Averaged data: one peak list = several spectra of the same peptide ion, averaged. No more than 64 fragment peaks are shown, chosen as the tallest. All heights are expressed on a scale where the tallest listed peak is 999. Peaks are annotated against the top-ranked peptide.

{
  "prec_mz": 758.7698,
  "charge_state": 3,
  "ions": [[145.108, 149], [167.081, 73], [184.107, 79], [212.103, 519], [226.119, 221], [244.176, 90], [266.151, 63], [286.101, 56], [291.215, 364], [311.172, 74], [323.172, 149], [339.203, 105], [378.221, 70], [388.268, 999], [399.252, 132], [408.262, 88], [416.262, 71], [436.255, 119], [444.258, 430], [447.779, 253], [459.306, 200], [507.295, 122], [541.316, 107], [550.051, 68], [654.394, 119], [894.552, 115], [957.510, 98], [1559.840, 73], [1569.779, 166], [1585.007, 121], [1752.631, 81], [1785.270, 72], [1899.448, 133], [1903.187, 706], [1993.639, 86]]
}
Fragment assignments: 388.27 y2+ | 212.10 internal PN | 444.26 b3+ | 291.22 y1+ | 447.78 y7++ | 226.12 internal PQ | 459.31 y3+ | 145.11 cleaved tag | 323.17 internal PPQ | 399.25 y6++ | 507.30 internal PPQLA | 654.39 b5+ | 436.26 internal PPQL | 894.55 y7+ | 541.32 b4+ | 339.20 internal PQL | 957.51 b8+ | 244.18 b1+ | 184.11 internal PN-CO | 311.17 internal PNV | 416.26 a3+
Putative peptide: [iTRAQ4plex]-VAEPLTSDLPNVPPQLAPK[iTRAQ4plex] [99%]
Formula: C98[13C]6H172N24[15N]2O30
Theoretical neutral mass: 2273.2875 Da
Organism: Arabidopsis thaliana
Order not fixed by the main ion series: A2-E3, T6-D8, L9-V12, P14-L16

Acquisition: The sample was sourced from Arabidopsis thaliana. Peptide fragmentation: HCD.